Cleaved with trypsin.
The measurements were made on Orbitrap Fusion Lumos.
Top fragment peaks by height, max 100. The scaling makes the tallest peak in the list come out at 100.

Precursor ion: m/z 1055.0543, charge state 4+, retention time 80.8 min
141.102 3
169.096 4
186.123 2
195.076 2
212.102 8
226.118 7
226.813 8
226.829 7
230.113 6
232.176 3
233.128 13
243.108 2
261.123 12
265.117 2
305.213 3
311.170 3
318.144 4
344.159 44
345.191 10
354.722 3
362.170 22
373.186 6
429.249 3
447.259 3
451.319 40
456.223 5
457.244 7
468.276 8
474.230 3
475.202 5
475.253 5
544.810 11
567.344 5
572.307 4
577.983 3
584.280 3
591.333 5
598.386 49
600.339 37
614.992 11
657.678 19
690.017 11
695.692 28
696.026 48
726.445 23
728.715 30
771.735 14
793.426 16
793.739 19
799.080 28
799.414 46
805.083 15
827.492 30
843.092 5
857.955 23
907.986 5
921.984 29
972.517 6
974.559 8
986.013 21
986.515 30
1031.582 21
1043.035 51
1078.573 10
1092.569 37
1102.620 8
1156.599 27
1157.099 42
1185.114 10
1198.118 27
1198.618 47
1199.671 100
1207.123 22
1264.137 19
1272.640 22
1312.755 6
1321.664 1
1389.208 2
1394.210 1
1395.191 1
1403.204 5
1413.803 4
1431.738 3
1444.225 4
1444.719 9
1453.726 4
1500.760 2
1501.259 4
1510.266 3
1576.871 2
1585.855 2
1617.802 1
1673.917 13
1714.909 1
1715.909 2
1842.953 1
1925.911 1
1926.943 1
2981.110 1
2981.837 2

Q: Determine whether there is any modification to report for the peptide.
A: Yes. To report: a TMTpro tag on the N-terminus and a TMTpro tag on K31.

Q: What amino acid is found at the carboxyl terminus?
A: It is lysine (K).

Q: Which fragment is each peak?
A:
int(PA-28): 141.102
int(PA): 169.096
int(QT-18): 212.102
int(PAG): 226.118
int(QT): 230.113
int(PY-28): 233.128
int(QN): 243.108
int(PY): 261.123
int(YT): 265.117
cleaved tag: 305.213
int(PYT-18): 344.159
int(PYT): 362.170
int(PAGF): 373.186
y1: 451.319
b1: 468.276
int(PAGFT): 474.230
int(PYTL): 475.253
b6^2+: 544.810
b2: 567.344
b12^3+: 572.307
y8-18^2+: 591.333
y2: 598.386
y8^2+: 600.339
b13^3+: 614.992
b14^3+: 657.678
b15^3+: 695.692
b15^3+ iso1: 696.026
y3: 726.445
b16^3+: 728.715
b18^3+: 805.083
y4: 827.492
b12^2+: 857.955
b13^2+: 921.984
y5: 974.559
b14^2+: 986.013
b14^2+ iso1: 986.515
y6: 1031.582
b15^2+: 1043.035
b16^2+: 1092.569
y7: 1102.620
b17^2+: 1156.599
b17^2+ iso1: 1157.099
b18-18^2+: 1198.118
b18-17^2+: 1198.618
y8: 1199.671
b18^2+: 1207.123
b19-17^2+: 1264.137
b19^2+: 1272.640
y9: 1312.755
y10: 1413.803
b22-18^2+: 1444.225
b22-17^2+: 1444.719
b23-18^2+: 1500.760
b23-17^2+: 1501.259
y11: 1576.871
b11: 1585.855
y12: 1673.917
b12: 1714.909
b12 iso1: 1715.909
b13: 1842.953

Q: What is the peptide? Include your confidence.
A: (tmtpro)-YVEVHRPLSAEEQQNVQTMPYTLPAGFTQFK(tmtpro)
How sure: 0.99

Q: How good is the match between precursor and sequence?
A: The calculated m/z comes out at 1055.0551, for an error of -0.7 ppm.